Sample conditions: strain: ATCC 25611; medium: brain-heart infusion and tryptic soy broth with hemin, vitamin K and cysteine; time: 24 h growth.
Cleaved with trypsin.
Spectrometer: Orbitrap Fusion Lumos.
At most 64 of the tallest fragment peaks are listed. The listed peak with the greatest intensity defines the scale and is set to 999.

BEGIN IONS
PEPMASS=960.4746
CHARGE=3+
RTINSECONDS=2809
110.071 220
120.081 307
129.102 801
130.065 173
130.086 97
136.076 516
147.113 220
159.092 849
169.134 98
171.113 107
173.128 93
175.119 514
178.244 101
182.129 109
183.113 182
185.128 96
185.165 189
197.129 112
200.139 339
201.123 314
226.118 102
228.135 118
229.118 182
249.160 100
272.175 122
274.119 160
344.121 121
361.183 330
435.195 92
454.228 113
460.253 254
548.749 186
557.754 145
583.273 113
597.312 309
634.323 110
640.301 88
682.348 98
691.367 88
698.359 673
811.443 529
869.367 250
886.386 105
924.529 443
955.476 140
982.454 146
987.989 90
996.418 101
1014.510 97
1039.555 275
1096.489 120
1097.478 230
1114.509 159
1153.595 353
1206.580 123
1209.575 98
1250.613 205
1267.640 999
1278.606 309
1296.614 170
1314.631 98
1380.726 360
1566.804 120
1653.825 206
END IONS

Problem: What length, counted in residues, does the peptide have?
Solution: Peptide length = 25 residues.

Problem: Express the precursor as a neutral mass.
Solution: 2878.402 Da, calculated as (m/z − 1.00728) × 3.

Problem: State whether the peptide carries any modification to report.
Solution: No.

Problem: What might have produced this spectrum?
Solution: QVKDENGNIDISWINNDLITHVADR
Certainty: fairly confident

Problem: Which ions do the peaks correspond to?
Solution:
| m/z | ion |
|---|---|
| 1267.640 | y11 |
| 159.092 | Imm-W |
| 698.359 | y6 |
| 811.443 | y7 |
| 175.119 | y1 |
| 924.529 | y8 |
| 1380.726 | y12 |
| 1153.595 | y10 |
| 200.139 | a2 |
| 361.183 | y3 |
| 201.123 | int. IS |
| 597.312 | y5 |
| 1039.555 | y9 |
| 460.253 | y4 |
| 110.071 | Imm-H |
| 1653.825 | y14 |
| 1250.613 | y11-NH3 |
| 548.749 | b10-NH3²⁺ |
| 183.113 | int. IS-H2O |
| 229.118 | int. ID |
| 1296.614 | b12-NH3 |
| 274.119 | int. SW |
| 344.121 | int. NND |
| 1566.804 | y13 |
| 1096.489 | b10-NH3 |
| 228.135 | b2 |
| 583.273 | b5-NH3 |
| 454.228 | b4-NH3 |
| 634.323 | y11²⁺ |
| 171.113 | int. VA |
| 1209.575 | b11-NH3 |
| 682.348 | y12-NH3²⁺ |
| 173.128 | int. IS-CO |

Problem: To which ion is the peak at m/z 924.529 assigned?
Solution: For m/z 924.529, the assignment is y8: the last 8 residues (LITHVADR), charge 1+.

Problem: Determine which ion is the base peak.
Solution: You are looking at y11 at m/z 1267.640, which corresponds to the last 11 residues (NNDLITHVADR), charge 1+.

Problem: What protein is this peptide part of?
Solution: dTDP-glucose 4,6-dehydratase (rfbB, A0A3R8G8W2), residues 295 to 319.

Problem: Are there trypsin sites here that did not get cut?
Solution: 1 missed, following K3.